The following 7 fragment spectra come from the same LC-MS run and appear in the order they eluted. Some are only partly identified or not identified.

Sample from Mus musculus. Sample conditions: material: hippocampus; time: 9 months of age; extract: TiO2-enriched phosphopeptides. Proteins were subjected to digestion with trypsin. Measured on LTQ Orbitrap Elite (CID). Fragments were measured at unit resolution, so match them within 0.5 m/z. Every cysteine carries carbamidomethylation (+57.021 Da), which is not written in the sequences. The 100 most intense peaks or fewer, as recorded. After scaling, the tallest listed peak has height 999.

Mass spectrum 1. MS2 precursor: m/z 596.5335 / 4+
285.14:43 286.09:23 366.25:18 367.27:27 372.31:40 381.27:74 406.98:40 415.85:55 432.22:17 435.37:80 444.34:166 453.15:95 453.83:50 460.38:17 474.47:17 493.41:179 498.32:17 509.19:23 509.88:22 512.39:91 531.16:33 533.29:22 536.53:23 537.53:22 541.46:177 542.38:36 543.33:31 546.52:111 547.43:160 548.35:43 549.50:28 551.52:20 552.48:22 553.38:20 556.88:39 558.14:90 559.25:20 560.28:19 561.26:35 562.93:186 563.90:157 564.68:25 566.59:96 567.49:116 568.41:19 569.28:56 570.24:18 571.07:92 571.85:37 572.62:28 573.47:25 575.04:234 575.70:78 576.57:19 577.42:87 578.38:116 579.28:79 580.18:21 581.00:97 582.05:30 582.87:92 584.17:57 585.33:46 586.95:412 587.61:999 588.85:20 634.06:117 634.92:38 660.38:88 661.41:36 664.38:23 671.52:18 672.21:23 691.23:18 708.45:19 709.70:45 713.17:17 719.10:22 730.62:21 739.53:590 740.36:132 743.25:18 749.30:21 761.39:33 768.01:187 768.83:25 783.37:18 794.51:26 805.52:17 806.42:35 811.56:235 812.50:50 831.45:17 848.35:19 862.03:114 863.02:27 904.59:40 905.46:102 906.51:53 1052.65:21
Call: DKTESVTSGPLSPEGS(+79.97)PSKSPSK at M+1, 35%; alternatively DKTESVTSGPLSPEGSPSKS(+79.97)PSK at M+1, 35%; alternatively DKTESVTSGPLS(+79.97)PEGSPSKSPSK at M+1, 15%; alternatively DKTESVTSGPLSPEGSPSKSPS(+79.97)K at M+1, 5%
The fragments leave the site open.
Species: Mus musculus
Annotated peaks for the first candidate:
  739.53 y14²⁺
  811.56 y16²⁺
  575.04 y17³⁺
  768.01 y15²⁺
  493.41 y14³⁺ or y10-H3PO4²⁺
  541.46 y16³⁺
  862.03 y17²⁺
  546.52 y5
  905.46 b9
  453.15 b9²⁺
  512.39 y15³⁺
  558.14 b11²⁺
  660.38 b6
  906.51 b9 isotope
  661.41 b6 isotope
  561.26 b5
  761.39 b7

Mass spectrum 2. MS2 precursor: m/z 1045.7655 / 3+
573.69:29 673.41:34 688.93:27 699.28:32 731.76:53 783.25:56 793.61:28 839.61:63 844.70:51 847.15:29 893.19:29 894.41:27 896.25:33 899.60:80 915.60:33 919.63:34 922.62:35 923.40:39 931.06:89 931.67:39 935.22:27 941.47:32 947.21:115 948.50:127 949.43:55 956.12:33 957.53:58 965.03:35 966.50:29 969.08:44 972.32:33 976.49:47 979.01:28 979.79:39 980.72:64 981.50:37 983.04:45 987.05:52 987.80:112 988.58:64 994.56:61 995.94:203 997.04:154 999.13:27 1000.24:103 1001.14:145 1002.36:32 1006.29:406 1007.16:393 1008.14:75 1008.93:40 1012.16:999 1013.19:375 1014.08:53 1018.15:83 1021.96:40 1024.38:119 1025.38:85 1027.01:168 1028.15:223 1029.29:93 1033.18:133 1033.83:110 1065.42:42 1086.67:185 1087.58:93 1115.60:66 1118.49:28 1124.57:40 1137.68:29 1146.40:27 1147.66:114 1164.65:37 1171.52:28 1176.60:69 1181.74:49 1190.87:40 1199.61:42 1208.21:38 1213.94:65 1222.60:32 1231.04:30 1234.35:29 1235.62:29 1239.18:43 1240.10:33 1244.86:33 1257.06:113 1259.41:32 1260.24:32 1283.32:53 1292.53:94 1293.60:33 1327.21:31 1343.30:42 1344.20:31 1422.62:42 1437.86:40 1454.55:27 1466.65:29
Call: SSSSTTASSS(+79.97)PSTVVHSAHSEAADSTEM(+15.99)GDK at M+1, 55%; alternatively SSSSTTASS(+79.97)SPSTVVHSAHSEAADSTEM(+15.99)GDK at M+1, 15%; alternatively SSSSTTAS(+79.97)SSPSTVVHSAHSEAADSTEM(+15.99)GDK at M+1, 5%; alternatively another sequence or form, 25%
The fragments leave the site open.
Annotated peaks for the first candidate:
  1086.67 y21²⁺
  1147.66 b12
  1257.06 y24²⁺
  987.80 y29³⁺
  1292.53 y25²⁺
  931.06 b19-H2O²⁺
  999.13 b21-H3PO4²⁺

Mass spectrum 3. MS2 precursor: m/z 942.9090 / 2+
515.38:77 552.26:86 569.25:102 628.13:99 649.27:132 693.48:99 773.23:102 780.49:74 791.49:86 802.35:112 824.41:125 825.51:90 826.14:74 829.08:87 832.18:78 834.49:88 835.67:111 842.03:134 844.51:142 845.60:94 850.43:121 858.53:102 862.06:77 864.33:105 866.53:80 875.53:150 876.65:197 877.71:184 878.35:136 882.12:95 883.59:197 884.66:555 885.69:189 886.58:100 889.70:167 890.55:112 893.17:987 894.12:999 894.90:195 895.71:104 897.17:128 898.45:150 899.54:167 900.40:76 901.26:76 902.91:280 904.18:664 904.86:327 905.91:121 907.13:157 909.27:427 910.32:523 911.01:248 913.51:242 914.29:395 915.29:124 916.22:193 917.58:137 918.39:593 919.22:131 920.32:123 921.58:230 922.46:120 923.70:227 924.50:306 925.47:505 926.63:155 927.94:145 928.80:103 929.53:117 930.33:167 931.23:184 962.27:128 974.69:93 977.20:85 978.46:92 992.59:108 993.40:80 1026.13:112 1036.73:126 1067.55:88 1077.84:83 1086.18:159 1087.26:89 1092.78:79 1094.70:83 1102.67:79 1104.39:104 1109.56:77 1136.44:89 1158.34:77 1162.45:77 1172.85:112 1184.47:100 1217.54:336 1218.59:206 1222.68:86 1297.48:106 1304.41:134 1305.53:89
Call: S(+79.97)PSDLSPESPVLSS(+79.97)PPK at M+1, 15%; alternatively S(+79.97)PSDLSPES(+79.97)PVLSSPPK at M+1, 10%; alternatively SPSDLS(+79.97)PESPVLSS(+79.97)PPK at M+1, 5%; alternatively another sequence or form, 70%
The fragments leave the site open.
Annotated peaks for the first candidate:
  904.18 y8
  1217.54 y11
  1218.59 y11 isotope
  1304.41 y12
  962.27 b9-H2O
  569.25 b6-H3PO4
  1305.53 y12 isotope
  1158.34 b11-H2O

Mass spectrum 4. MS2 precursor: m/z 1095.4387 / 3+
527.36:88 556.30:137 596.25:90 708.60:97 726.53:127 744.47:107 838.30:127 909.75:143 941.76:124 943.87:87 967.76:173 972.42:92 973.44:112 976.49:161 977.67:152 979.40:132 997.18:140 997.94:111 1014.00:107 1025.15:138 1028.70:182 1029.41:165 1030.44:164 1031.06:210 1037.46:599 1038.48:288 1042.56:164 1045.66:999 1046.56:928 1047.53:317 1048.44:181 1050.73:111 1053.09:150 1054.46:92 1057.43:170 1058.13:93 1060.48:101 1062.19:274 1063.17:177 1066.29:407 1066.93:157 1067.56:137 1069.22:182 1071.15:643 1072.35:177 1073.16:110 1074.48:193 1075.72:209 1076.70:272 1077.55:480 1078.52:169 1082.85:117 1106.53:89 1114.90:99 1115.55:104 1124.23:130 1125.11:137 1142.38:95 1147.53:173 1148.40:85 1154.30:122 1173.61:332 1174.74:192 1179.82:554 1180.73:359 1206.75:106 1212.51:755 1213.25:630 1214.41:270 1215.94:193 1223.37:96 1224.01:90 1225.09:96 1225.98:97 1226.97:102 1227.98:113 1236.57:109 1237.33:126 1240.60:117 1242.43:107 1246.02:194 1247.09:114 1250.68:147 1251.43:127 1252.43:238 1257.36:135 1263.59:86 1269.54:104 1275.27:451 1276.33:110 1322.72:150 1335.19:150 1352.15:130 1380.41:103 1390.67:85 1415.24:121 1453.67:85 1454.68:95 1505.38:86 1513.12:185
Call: not identified

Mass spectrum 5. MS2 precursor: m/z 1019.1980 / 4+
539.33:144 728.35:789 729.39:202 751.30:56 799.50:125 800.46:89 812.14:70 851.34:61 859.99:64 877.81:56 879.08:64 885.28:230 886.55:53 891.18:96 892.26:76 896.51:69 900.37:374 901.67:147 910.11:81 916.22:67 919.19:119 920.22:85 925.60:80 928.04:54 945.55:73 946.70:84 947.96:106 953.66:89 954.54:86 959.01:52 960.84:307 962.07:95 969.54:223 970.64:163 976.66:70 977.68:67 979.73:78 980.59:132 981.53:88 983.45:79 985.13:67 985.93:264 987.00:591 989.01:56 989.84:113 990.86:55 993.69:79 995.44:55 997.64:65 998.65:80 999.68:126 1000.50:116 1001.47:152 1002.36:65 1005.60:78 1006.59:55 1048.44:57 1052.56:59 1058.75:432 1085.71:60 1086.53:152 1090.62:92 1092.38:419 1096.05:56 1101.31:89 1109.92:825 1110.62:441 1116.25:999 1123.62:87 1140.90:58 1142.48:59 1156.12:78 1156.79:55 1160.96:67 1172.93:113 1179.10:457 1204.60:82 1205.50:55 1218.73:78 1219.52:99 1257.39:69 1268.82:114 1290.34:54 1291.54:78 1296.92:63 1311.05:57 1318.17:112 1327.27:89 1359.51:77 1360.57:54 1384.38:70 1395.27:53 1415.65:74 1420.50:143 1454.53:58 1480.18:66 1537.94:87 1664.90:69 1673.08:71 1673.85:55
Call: ESPPQPPADDGAEEPGSETSDAKST(+79.97)PTAEDVTAPLVDER at M+1, 30%; alternatively ESPPQPPADDGAEEPGSETSDAKS(+79.97)TPTAEDVTAPLVDER at M+1, 25%; alternatively ESPPQPPADDGAEEPGS(+79.97)ETSDAKSTPTAEDVTAPLVDER at M+1, 10%; alternatively ESPPQPPADDGAEEPGSETS(+79.97)DAKSTPTAEDVTAPLVDER at M+1, 5%; alternatively another sequence or form, 30%
The fragments leave the site open.
Annotated peaks for the first candidate:
  728.35 y6
  1179.10 y34³⁺
  900.37 y8
  885.28 y25³⁺
  729.39 y6 isotope
  539.33 b5
  1420.50 b14
  999.68 y9
  799.50 y7
  919.19 b9
  989.84 b20²⁺
  1318.17 y25-H2O²⁺
  1090.62 y31³⁺
  1327.27 y25²⁺
  1537.94 b30²⁺ or b31-H3PO4²⁺
  920.22 b9 isotope
  946.70 b19²⁺
  1291.54 b13
  1480.18 b29²⁺

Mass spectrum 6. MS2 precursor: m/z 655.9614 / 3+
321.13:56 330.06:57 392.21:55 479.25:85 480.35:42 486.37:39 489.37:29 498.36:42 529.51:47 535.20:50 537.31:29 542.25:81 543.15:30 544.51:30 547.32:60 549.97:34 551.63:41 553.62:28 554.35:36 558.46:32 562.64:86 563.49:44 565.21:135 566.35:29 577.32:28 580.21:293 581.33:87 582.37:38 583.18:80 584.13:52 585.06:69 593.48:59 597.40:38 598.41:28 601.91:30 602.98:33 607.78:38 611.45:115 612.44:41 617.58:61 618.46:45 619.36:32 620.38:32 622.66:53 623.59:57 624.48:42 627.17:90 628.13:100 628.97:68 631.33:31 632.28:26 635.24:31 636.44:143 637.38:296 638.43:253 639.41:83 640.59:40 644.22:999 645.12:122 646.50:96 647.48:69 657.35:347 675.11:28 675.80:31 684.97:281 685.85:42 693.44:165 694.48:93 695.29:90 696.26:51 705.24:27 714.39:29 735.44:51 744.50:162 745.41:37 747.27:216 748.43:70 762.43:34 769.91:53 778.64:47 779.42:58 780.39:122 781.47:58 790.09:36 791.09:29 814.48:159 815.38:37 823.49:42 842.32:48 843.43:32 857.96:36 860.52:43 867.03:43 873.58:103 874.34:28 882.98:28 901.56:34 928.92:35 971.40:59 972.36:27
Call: TTS(+79.97)PDLFESQSLTSASSK, 65%; alternatively T(+79.97)TSPDLFESQSLTSASSK, 20%; alternatively TT(+79.97)SPDLFESQSLTSASSK, 10%
The fragments leave the site open.
Species: Mus musculus
Annotated peaks for the first candidate:
  637.38 b11²⁺
  580.21 y6
  684.97 b12-H2O²⁺
  693.44 y7
  744.50 b13²⁺
  814.48 b15-H2O²⁺
  636.44 y12²⁺
  780.39 y8
  694.48 y7 isotope
  581.33 y6 isotope
  562.64 y11²⁺
  479.25 y5
  971.40 b8
  781.47 y8 isotope
  321.13 y3
  392.21 y4
  842.32 b7
  843.43 b7 isotope
  972.36 b8 isotope

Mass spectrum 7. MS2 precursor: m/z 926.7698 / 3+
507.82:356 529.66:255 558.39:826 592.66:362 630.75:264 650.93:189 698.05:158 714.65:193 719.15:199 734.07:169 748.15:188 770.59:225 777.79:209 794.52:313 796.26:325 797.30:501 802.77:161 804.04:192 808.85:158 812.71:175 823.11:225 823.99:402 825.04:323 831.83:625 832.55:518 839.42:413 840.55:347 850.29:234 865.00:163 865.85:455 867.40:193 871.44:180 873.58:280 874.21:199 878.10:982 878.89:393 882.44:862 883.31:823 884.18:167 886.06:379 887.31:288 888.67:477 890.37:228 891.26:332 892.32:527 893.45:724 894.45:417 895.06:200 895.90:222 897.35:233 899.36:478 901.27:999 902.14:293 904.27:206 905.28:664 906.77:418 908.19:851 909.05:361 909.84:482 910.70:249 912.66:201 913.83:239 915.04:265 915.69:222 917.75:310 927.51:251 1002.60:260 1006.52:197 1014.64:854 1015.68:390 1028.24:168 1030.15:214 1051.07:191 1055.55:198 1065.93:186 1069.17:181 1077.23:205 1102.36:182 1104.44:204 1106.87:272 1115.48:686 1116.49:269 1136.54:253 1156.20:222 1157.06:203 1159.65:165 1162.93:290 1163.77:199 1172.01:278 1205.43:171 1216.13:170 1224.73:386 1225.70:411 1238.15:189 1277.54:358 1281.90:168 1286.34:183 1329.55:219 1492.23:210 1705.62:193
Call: S(+79.97)LEPCDNTPIIDNITPVVDGISAEK at M+1, 55%; alternatively SLEPCDNT(+79.97)PIIDNITPVVDGISAEK at M+1, 30%
The fragments leave the site open.
Annotated peaks for the first candidate:
  882.44 b15²⁺
  1014.64 y10
  558.39 y11²⁺
  1115.48 y11
  831.83 b14²⁺
  899.36 b8-H3PO4
  1015.68 y10 isotope
  507.82 y10²⁺
  891.26 y17²⁺
  873.58 b15-H2O²⁺
  1116.49 y11 isotope
  1136.54 y21²⁺
  1030.15 b18²⁺
  1216.13 b22²⁺